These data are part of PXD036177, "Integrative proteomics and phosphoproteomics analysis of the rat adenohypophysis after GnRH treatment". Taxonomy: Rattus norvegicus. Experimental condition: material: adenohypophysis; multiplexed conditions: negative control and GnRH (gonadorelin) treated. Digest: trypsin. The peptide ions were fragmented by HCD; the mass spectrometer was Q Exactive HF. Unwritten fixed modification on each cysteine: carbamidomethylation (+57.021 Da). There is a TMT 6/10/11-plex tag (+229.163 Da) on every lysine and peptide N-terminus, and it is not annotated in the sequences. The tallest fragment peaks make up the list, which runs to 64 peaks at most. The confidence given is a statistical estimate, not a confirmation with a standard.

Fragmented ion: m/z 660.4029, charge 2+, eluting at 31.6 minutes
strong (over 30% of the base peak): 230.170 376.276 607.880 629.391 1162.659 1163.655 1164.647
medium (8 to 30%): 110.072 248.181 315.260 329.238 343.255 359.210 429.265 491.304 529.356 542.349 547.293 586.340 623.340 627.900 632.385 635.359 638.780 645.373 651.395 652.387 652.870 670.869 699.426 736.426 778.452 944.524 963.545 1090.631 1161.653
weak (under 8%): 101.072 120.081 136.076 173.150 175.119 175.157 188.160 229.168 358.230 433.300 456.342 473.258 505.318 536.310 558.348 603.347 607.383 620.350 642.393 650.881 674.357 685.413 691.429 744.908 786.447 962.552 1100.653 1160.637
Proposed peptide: GAALSSLDK - 99%
Calculated mass: 1318.7862 Da | Precursor error: +3.8 ppm | Matched intensity: 37% | Bonds covered: 6 of 8 | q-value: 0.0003 | Neutral mass: 1318.791 Da
Peak assignments:
230.17  whole tag
358.23  b2
376.28  y1
429.27  b3
491.30  y2
542.35  b4
629.39  b5
651.40  precursor-H2O^2
691.43  y4
778.45  y5
944.52  b8